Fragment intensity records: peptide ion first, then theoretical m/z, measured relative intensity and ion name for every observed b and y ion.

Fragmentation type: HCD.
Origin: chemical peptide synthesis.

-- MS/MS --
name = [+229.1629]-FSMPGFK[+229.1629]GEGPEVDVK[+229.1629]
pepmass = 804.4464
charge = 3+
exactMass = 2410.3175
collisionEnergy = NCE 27
add_peak(376.276, 22) [y1] add_peak(377.239, 23) [b1] add_peak(458.271, 2) [y6 2+]
add_peak(464.271, 12) [b2] add_peak(475.344, 100) [y2] add_peak(486.782, 2) [y7 2+]
add_peak(590.371, 15) [y3] add_peak(595.311, 36) [b3] add_peak(627.359, 29) [b7 2+]
add_peak(655.870, 10) [b8 2+] add_peak(689.440, 14) [y4] add_peak(720.391, 86) [b9 2+]
add_peak(748.902, 30) [b10 2+] add_peak(758.443, 11) [y10 2+] add_peak(831.977, 4) [y11 2+]
add_peak(860.488, 3) [y12 2+] add_peak(861.950, 22) [b12 2+] add_peak(896.454, 3) [b6]
add_peak(909.014, 48) [y13 2+] add_peak(911.484, 9) [b13 2+] add_peak(915.535, 9) [y6]
add_peak(968.998, 73) [b14 2+] add_peak(972.556, 22) [y7] add_peak(974.534, 10) [y14 2+]
add_peak(1018.050, 20) [y15 2+] add_peak(1101.599, 2) [y8] add_peak(1158.620, 5) [y9]

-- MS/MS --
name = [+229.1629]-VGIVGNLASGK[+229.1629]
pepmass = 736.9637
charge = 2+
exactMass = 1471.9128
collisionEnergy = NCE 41
add_peak(329.239, 46) [b1] add_peak(376.276, 20) [y1] add_peak(386.260, 100) [b2]
add_peak(433.297, 32) [y2] add_peak(499.344, 80) [b3] add_peak(520.329, 46) [y3]
add_peak(591.366, 38) [y4] add_peak(598.413, 29) [b4] add_peak(655.434, 15) [b5]
add_peak(704.450, 16) [y5] add_peak(769.477, 39) [b6] add_peak(818.493, 9) [y6]
add_peak(875.515, 31) [y7] add_peak(882.561, 15) [b7] add_peak(953.598, 10) [b8]
add_peak(974.583, 17) [y8] add_peak(1040.630, 4) [b9] add_peak(1087.667, 3) [y9]
add_peak(1097.652, 2) [b10] add_peak(1144.689, 14) [y10]

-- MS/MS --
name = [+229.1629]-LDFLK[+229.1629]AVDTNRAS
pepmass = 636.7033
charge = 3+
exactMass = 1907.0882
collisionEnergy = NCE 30
add_peak(106.050, 2) [y1] add_peak(177.087, 2) [y2] add_peak(333.188, 1) [y3]
add_peak(343.254, 10) [b1] add_peak(447.231, 2) [y4] add_peak(458.281, 31) [b2]
add_peak(538.349, 20) [b5 2+] add_peak(548.279, 66) [y5] add_peak(573.868, 13) [b6 2+]
add_peak(595.838, 5) [y9 2+] add_peak(605.350, 8) [b3] add_peak(623.402, 25) [b7 2+]
add_peak(652.380, 5) [y10 2+] add_peak(663.306, 7) [y6] add_peak(680.916, 100) [b8 2+]
add_peak(718.434, 2) [b4] add_peak(725.914, 32) [y11 2+] add_peak(731.440, 4) [b9 2+]
add_peak(762.374, 2) [y7] add_peak(783.428, 9) [y12 2+] add_peak(833.411, 4) [y8]

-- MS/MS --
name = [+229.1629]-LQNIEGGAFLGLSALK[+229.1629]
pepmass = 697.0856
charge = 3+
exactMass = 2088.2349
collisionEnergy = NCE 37
add_peak(343.254, 6) [b1] add_peak(376.276, 76) [y1] add_peak(489.360, 81) [y2]
add_peak(560.397, 46) [y3] add_peak(585.356, 18) [b3] add_peak(647.429, 72) [y4]
add_peak(696.408, 48) [y12 2+] add_peak(698.440, 24) [b4] add_peak(760.513, 13) [y5]
add_peak(809.972, 5) [y14 2+] add_peak(817.534, 48) [y6] add_peak(827.482, 18) [b5]
add_peak(884.504, 6) [b6] add_peak(930.619, 9) [y7] add_peak(941.525, 35) [b7]
add_peak(1012.562, 100) [b8] add_peak(1159.631, 49) [b9] add_peak(1272.715, 8) [b10]
add_peak(1329.736, 13) [b11]

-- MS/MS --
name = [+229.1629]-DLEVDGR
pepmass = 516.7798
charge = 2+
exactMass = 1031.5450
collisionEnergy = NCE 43
add_peak(175.119, 12) [y1] add_peak(232.140, 100) [y2] add_peak(345.197, 27) [b1]
add_peak(347.167, 6) [y3] add_peak(446.236, 7) [y4] add_peak(458.281, 14) [b2]
add_peak(575.278, 2) [y5] add_peak(587.324, 37) [b3] add_peak(686.392, 6) [b4]
add_peak(688.362, 16) [y6] add_peak(801.419, 15) [b5] add_peak(858.441, 2) [b6]

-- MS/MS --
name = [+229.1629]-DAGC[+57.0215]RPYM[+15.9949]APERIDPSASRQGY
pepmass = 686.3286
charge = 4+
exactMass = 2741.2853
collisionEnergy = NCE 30
add_peak(345.197, 2) [b1] add_peak(395.197, 6) [b5 2+] add_peak(626.633, 100) [b14 3+]
add_peak(634.292, 2) [b9 2+] add_peak(682.818, 4) [b10 2+] add_peak(865.416, 47) [y8]

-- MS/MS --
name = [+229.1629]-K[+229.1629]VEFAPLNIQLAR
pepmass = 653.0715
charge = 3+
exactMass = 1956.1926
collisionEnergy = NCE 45
add_peak(175.119, 43) [y1] add_peak(246.156, 8) [y2] add_peak(294.218, 22) [b1 2+]
add_peak(343.752, 14) [b2 2+] add_peak(359.240, 8) [y3] add_peak(408.273, 100) [b3 2+]
add_peak(481.807, 38) [b4 2+] add_peak(487.299, 11) [y4] add_peak(517.326, 66) [b5 2+]
add_peak(565.852, 18) [b6 2+] add_peak(587.428, 16) [b1] add_peak(600.383, 11) [y5]
add_peak(622.394, 20) [b7 2+] add_peak(679.416, 23) [b8 2+] add_peak(686.497, 6) [b2]
add_peak(714.426, 20) [y6] add_peak(735.958, 1) [b9 2+] add_peak(815.539, 19) [b3]
add_peak(827.510, 14) [y7] add_peak(924.562, 35) [y8] add_peak(962.608, 12) [b4]
add_peak(995.600, 11) [y9] add_peak(1033.645, 14) [b5] add_peak(1142.668, 12) [y10]
add_peak(1271.711, 7) [y11] add_peak(1357.824, 2) [b8] add_peak(1370.779, 8) [y12]

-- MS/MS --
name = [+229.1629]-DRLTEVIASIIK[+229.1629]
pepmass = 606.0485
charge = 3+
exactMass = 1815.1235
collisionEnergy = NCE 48
add_peak(251.153, 17) [b2 2+] add_peak(307.695, 2) [b3 2+] add_peak(345.197, 10) [b1]
add_peak(358.219, 9) [b4 2+] add_peak(376.276, 86) [y1] add_peak(422.740, 100) [b5 2+]
add_peak(472.274, 32) [b6 2+] add_peak(489.360, 53) [y2] add_peak(501.298, 5) [b2]
add_peak(528.816, 20) [b7 2+] add_peak(564.335, 13) [b8 2+] add_peak(602.444, 8) [y3]
add_peak(607.851, 5) [b9 2+] add_peak(689.476, 11) [y4] add_peak(715.430, 2) [b4]
add_peak(760.513, 10) [y5] add_peak(844.473, 19) [b5] add_peak(943.541, 8) [b6]
add_peak(1056.625, 2) [b7] add_peak(1127.662, 1) [b8] add_peak(1214.694, 2) [b9]